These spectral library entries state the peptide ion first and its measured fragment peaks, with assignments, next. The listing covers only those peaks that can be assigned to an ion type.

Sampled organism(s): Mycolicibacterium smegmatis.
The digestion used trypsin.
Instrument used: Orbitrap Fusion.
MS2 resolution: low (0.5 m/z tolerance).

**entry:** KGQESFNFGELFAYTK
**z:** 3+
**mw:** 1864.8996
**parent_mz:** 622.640
(120.22) 1000 (Imm-F)
(129.13) 410 (y1-H2O)
(136.13) 339 (Imm-Y)
(147.07) 336 (y1)
(230.13) 139 (y2-H2O)
(248.16) 533 (y2)
(314.21) 271 (b3)
(411.23) 378 (y3)
(443.31) 138 (b4)
(482.30) 390 (y4)
(512.19) 142 (b5-H2O)
(530.20) 191 (b5)
(629.38) 714 (y5)
(630.33) 163 (y5 iso1)
(742.46) 408 (y6)
(791.45) 621 (b7)
(792.50) 257 (b7 iso1)
(860.48) 564 (b15++)
(871.50) 212 (y7)
(928.47) 334 (y8)
(929.40) 173 (y8 iso1)
(1107.53) 137 (b10-NH3)
(1124.59) 186 (b10)
(1125.49) 147 (b10 iso1)
Conf.: secure

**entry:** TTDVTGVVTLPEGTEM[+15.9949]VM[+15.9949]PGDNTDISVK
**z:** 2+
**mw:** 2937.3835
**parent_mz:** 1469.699
(147.19) 190 (y1)
(300.15) 350 (b3-H2O)
(318.07) 510 (b3)
(333.25) 496 (y3)
(389.12) 425 (a4)
(399.24) 409 (b4-H2O)
(417.16) 374 (b4)
(446.19) 300 (y4)
(518.23) 289 (b5)
(575.18) 677 (b6)
(656.35) 721 (b7-H2O)
(657.31) 332 (b7-H2O iso1)
(674.39) 904 (b7)
(675.46) 254 (b7 iso1)
(773.42) 195 (b8)
(776.24) 448 (y7)
(874.56) 169 (b9)
(969.55) 171 (b10-H2O)
(1045.47) 1000 (y10)
(1046.46) 433 (y10 iso1)
(1192.60) 171 (y11)
Conf.: secure

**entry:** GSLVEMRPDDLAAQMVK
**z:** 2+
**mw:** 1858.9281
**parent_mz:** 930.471
(129.16) 881 (y1-H2O)
(147.16) 1000 (y1)
(228.13) 341 (y2-H2O)
(240.12) 556 (b3-H2O)
(246.26) 633 (y2)
(258.16) 376 (b3)
(357.27) 238 (b4)
(377.24) 475 (y3)
(486.26) 245 (b5)
(488.33) 298 (y4-NH3)
(773.43) 288 (b7)
(921.71) 332 (precursor-H2O++)
(985.56) 264 (b9)
(1100.58) 402 (b10)
Conf.: secure

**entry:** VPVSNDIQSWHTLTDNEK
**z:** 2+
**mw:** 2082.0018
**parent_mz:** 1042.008
(129.17) 570 (y1-H2O)
(147.11) 171 (y1)
(169.16) 1000 (a2)
(197.15) 916 (b2)
(296.24) 264 (b3)
(373.12) 260 (y3-NH3)
(383.14) 174 (b4)
(390.29) 473 (y3)
(505.20) 296 (y4)
(595.26) 154 (b6-NH3)
(606.31) 587 (y5)
(607.17) 235 (y5 iso1)
(612.33) 482 (b6)
(708.33) 175 (b7-NH3)
(719.38) 484 (y6)
(820.46) 553 (y7)
(821.43) 157 (y7 iso1)
(894.51) 359 (y15++)
(940.48) 154 (b9)
(957.48) 444 (y8)
(992.67) 822 (y17++)
(1143.54) 232 (y9)
(1230.60) 486 (y10)
(1341.59) 156 (y11-NH3)
(1358.66) 309 (y11)
Conf.: secure